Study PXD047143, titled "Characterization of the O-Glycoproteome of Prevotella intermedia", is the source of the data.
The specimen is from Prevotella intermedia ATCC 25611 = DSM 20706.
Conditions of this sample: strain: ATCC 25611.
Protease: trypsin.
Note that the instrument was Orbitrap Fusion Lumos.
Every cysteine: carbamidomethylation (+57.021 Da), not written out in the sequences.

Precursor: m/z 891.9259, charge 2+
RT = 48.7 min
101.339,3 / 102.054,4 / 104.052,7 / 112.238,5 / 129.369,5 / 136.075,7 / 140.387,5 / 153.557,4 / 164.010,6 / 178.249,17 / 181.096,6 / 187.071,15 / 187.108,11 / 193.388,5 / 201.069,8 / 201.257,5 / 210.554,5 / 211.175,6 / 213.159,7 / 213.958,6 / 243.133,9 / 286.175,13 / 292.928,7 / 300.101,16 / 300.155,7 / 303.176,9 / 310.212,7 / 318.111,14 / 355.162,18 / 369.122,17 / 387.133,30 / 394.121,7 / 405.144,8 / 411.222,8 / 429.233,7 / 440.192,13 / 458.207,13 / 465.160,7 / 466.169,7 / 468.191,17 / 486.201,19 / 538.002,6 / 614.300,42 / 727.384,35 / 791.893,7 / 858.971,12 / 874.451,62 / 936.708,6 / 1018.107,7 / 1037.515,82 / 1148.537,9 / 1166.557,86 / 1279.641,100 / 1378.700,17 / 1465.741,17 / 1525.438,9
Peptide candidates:
1) EGMSVLEYFISSHGAR	near certain, 99%
Chemical formula: C78H119N21O25S
Monoisotopic mass: 1781.8407 Da
Precursor mass error: -1.9 ppm
Matched intensity: 69%
Bonds covered: 10 of 15
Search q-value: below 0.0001
From protein: DNA-directed RNA polymerase subunit beta' (rpoC, A0A2G9IHY2)
Protein positions: 776-791
Species: Prevotella intermedia
Measured neutral mass: 1781.837 Da
What each peak is: 102.054 [a1], 104.052 [imm M], 136.075 [imm Y], 187.071 [b2], 187.108 [internal SV], 213.159 [internal VL], 243.133 [internal LE], 300.101 [b3-H2O], 303.176 [y3], 318.111 [b3], 387.133 [b4-H2O], 405.144 [b4], 429.233 [internal SVLE], 486.201 [b5-H2O], 614.300 [y6], 727.384 [y7], 874.451 [y8], 1037.515 [y9], 1148.537 [y10-H2O], 1166.557 [y10], 1279.641 [y11], 1378.700 [y12], 1465.741 [y13]